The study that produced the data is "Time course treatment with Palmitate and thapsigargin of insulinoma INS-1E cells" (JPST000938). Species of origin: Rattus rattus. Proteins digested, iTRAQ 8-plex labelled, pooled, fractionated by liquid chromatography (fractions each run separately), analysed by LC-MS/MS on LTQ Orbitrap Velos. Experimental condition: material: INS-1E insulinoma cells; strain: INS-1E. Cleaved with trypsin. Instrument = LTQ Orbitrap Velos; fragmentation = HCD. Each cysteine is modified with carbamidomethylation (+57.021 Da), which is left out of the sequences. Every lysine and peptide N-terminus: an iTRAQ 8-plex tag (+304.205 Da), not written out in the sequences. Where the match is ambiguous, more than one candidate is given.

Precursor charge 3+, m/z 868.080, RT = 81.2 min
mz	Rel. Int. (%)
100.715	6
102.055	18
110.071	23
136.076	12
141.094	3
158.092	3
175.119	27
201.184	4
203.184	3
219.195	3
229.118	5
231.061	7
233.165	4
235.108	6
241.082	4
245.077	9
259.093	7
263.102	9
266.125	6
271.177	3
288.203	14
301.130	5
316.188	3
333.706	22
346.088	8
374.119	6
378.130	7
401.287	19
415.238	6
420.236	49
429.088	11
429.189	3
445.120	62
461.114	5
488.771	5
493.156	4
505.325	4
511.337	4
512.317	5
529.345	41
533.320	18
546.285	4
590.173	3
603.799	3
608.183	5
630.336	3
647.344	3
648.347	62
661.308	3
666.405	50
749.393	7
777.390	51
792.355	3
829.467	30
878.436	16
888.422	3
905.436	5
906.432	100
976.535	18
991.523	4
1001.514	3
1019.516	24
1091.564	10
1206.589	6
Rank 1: DLDEEIFDDDDFYHQLLR (prob. 0.99)
Intensity explained: 87%
Backbone bonds with an ion: 16 of 17
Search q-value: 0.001
Ions assigned: {"b_5": 906.432, "b_3": 648.347, "b_4": 777.390, "y_5": 666.405, "b_1": 420.236, "y_4": 529.345, "y_6": 829.467, "y_1": 175.119, "b_6": 1019.516, "imm H": 110.071, "y_5^2+": 333.706, "y_3": 401.287, "b_2": 533.320, "y_7": 976.535, "imm E": 102.055, "a_5": 878.436, "y_2": 288.203, "imm Y": 136.076, "y_8": 1091.564, "FD internal": 263.102, "DE internal": 245.077, "DDD internal": 346.088, "FDD internal": 378.130, "DD internal": 231.061, "EE internal": 259.093, "a_4": 749.393, "HQ internal": 266.125, "y_6^2+": 415.238, "FD-CO internal": 235.108, "y_9": 1206.589, "DEE internal": 374.119, "DDDD internal": 461.114, "YH internal": 301.130, "y_4-NH3": 512.317, "LD internal": 229.118, "y_7^2+": 488.771, "y_8^2+": 546.285, "FDDD internal": 493.156, "EE-H2O internal": 241.082, "a_2": 505.325, "a_6": 991.523, "y_4-H2O": 511.337, "b_5-H2O": 888.422, "y_9^2+": 603.799, "y_1-NH3": 158.092, "YHQ internal": 429.189, "y_12^2+": 792.355, "y_2-NH3": 271.177, "b_3-H2O": 630.336, "y_10^2+": 661.308, "b_6-H2O": 1001.514}